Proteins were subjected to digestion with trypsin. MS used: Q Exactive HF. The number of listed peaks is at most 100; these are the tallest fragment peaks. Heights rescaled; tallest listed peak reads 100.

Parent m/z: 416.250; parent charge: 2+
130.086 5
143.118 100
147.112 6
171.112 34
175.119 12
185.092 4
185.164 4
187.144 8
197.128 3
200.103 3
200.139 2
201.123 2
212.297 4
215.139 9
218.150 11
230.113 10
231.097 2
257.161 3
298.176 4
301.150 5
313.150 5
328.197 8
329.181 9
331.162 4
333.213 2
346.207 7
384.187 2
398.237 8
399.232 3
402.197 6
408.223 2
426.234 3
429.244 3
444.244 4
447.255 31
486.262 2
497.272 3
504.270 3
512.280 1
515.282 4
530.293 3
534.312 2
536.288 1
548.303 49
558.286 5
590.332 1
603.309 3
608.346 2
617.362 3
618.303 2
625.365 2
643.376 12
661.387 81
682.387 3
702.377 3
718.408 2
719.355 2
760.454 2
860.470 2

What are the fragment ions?
147.112 is y1 +K | 218.150 is y2 +A | 346.207 is y3 +Q | 447.255 is y4 +T | 548.303 is y5 +T | 661.387 is y6 +L | 760.454 is y7 +V | 171.112 is b2 +AV | 130.086 is y1-NH3 | 200.139 is y2-H2O | 201.123 is y2-NH3 | 328.197 is y3-H2O | 329.181 is y3-NH3 | 429.244 is y4-H2O | 530.293 is y5-H2O | 643.376 is y6-H2O | 143.118 is a2 | 187.144 is internal LT-CO | 197.128 is internal LT-H2O | 200.103 is internal QA | 215.139 is internal LT | 230.113 is internal TQ | 301.150 is internal TQA | 313.150 is internal TTQ-H2O | 331.162 is internal TTQ | 402.197 is internal TTQA | 444.244 is internal LTTQ

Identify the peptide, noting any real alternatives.
1) AVLTTQAK (99%)

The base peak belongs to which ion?
At m/z 143.118 the ion is a2, which denotes the first 2 residues (AV), charge 1+, minus CO.